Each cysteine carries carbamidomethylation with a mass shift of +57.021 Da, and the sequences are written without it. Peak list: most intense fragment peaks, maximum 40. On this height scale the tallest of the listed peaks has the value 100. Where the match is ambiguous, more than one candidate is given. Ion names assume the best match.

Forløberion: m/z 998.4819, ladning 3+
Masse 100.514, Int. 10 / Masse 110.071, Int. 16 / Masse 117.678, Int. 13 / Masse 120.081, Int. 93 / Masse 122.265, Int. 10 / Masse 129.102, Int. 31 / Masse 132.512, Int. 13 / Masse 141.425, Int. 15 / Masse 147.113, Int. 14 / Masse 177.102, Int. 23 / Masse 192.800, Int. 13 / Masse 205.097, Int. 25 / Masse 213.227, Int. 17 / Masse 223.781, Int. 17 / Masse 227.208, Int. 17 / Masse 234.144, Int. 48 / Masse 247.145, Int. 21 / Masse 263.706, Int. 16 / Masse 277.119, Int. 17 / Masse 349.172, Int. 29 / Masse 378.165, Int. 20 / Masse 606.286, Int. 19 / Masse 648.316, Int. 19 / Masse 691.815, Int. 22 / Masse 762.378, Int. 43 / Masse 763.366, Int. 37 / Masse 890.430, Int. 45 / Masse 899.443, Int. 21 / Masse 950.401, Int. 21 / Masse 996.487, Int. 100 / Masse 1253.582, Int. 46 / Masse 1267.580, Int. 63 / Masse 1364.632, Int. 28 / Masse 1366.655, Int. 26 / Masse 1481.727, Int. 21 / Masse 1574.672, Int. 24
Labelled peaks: 147.11 is y1; 234.14 is y2; 349.17 is y3; 606.29 is y5; 762.38 is y7; 899.44 is y8; 996.49 is y9; 1253.58 is y12; 205.10 is b2; 890.43 is b8; 1267.58 is b11; 1366.66 is b12; 129.10 is y1-H2O; 1364.63 is y13-NH3; 177.10 is a2; 247.15 is internal-VF; 277.12 is internal-FE; 378.17 is internal-TFE; 110.07 is H immonium; 120.08 is F immonium
Peptide: GFIDDDKVTFEVFVQADAPHGVAWDSK
Probability: 90%
Mods: none
Formula: C137H197N33O43
Monoisotopic mass: 2992.4243 Da
Error: -0.1 ppm
Intensity explained: 72%
Bond coverage: 12 of 26
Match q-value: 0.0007
Residues the ladder does not order: G1-F2, I3-V8, T9-E11, F13-Q15, A16-A18, G21-V22, A23-W24

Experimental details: Sample details: material: cells. Proteins were proteolysed with trypsin. Tandem mass spectra were obtained on Orbitrap Fusion Lumos.